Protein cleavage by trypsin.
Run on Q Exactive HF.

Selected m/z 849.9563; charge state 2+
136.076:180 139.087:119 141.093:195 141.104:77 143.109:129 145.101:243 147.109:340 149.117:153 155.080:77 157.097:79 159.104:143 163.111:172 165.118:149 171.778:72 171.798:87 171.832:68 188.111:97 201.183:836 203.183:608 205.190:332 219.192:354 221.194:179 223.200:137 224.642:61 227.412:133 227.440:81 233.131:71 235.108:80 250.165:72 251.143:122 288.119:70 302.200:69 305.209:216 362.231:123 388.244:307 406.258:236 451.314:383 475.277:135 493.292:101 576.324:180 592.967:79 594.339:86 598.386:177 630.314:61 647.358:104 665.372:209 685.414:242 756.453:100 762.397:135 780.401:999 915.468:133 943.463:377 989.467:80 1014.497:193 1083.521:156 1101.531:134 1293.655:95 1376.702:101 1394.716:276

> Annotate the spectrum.
y(1) = 451.31 | y(2) = 598.39 | y(3) = 685.41 | y(4) = 756.45 | y(9) = 1293.66 | b(1) = 406.26 | b(2) = 493.29 | b(3) = 594.34 | b(4) = 665.37 | b(5) = 780.40 | b(6) = 943.46 | b(7) = 1014.50 | b(8) = 1101.53 | b(2)-H2O = 475.28 | b(3)-H2O = 576.32 | b(4)-H2O = 647.36 | b(5)-H2O = 762.40 | b(8)-H2O = 1083.52 | a(6) = 915.47 | internal-TAD = 288.12 | Imm-Y = 136.08 | tag ion = 305.21

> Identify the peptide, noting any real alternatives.
[iTRAQ8plex]-TSTADYASFK[iTRAQ8plex], probability 0.99

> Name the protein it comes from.
Fibrinogen gamma chain (A0A8C2XWS3), residues 302 to 311 (shared; other genes: 1).

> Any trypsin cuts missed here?
No site was missed.

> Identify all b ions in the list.
b1, b2, b3, b4, b5, b6, b7 and b8.